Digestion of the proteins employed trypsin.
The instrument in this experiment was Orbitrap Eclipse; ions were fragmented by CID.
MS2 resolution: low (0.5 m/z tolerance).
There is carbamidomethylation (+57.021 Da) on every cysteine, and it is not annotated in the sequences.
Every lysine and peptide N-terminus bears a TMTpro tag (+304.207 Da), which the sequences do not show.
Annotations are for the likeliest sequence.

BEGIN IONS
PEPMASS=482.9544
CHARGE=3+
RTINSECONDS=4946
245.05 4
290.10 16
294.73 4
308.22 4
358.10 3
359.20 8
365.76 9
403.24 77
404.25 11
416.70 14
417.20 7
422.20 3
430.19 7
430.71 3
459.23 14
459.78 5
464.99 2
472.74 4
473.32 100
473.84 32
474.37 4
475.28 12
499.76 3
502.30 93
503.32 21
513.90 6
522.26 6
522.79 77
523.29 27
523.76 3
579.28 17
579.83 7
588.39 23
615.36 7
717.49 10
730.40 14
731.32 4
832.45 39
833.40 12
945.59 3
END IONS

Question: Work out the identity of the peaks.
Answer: 290.10 y2, 403.24 y3, 502.30 y4, 615.36 y5, 308.22 y5²⁺, 730.40 y6, 365.76 y6²⁺, 430.19 y7²⁺, 522.26 y9²⁺, 475.28 b2, 588.39 b3, 717.49 b4, 359.20 b4²⁺, 832.45 b5, 416.70 b5²⁺, 945.59 b6, 473.32 b6²⁺, 523.29 b7²⁺, 579.28 b8²⁺, 503.32 y4 M+1, 731.32 y6 M+1, 833.40 b5 M+1

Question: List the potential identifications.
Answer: VAIEDIVIDR (confident, 99%)

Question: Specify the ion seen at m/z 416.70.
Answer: At m/z 416.70: b5²⁺, corresponding to the first 5 residues (VAIED), charge 2+.

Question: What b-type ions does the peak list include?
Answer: b2, b3, b4, b5, b6, b7 and b8.